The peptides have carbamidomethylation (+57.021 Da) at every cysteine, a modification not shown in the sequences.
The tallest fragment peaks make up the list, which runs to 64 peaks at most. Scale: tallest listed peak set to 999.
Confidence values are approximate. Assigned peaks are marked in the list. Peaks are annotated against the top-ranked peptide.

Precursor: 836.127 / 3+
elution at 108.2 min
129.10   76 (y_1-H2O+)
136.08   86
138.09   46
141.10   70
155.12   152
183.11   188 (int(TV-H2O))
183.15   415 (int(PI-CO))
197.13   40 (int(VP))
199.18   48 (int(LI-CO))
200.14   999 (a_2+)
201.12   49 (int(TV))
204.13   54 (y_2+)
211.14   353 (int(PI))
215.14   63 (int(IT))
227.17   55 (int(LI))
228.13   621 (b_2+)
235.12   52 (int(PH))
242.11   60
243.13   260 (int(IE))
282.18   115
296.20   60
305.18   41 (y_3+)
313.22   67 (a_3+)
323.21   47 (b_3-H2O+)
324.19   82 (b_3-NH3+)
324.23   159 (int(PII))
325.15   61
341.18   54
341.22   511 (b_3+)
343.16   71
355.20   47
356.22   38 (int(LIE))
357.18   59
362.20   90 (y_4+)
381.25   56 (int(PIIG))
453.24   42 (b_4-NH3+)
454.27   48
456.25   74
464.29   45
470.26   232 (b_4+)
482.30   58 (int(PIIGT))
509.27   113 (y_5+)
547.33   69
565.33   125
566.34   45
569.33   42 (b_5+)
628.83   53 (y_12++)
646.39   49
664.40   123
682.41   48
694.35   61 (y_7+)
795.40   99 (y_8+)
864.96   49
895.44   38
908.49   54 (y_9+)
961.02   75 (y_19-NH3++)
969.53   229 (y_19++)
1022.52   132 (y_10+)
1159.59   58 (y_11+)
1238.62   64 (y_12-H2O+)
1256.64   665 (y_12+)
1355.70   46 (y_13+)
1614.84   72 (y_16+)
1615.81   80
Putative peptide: NLIEVPIIGTTVPHNITGQFGTGK
Confidence in the match: very high
Calculated mass: 2505.3591 Da | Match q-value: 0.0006 | Observed mass: 2505.359 Da

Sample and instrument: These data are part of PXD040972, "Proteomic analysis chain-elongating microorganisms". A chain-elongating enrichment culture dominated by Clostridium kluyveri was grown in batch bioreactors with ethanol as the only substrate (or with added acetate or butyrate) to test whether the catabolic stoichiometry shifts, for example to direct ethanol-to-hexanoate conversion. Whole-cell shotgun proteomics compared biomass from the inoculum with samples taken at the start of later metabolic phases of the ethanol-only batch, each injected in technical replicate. Recorded for this sample: organism: Clostridium kluyveri-dominated enrichment culture; material: cell pellet; medium: mineral medium. For digestion, trypsin was used. Fragment spectra were generated by HCD and measured on Q Exactive.